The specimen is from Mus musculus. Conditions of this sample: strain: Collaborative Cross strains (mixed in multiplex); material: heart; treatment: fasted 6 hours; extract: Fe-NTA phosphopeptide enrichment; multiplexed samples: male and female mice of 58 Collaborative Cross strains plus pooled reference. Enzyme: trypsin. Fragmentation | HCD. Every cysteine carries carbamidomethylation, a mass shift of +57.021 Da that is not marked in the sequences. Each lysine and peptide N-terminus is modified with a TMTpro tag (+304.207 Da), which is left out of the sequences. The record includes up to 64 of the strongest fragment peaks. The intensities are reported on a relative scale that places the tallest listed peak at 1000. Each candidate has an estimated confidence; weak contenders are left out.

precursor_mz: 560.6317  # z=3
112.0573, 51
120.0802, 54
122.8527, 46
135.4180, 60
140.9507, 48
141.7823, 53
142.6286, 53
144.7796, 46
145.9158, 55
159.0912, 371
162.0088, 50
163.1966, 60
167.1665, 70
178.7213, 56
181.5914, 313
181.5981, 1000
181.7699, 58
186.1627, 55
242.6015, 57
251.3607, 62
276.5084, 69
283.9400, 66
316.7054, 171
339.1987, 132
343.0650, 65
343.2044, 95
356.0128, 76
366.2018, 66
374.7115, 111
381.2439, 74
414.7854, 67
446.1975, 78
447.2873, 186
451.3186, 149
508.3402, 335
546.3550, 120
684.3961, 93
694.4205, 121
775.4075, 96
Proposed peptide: AAVS(ph)CLWGK
Confidence: 0.99
Formula: C60[13C]14H121N14[15N]4O21PS; Monoisotopic mass: 1678.8763 Da; Error: -1.8 ppm; Intensity explained: 32%; Cleavages seen: 5 of 8; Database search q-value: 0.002; Residues whose order the peaks leave open: A1-A2, S4-L6
Fragment assignments:
  159.0912 Imm-W
  508.3402 y2
  447.2873 b2
  451.3186 y1
  339.1987 y3-17(2+)
  694.4205 y3
  546.3550 b3
  775.4075 b5-98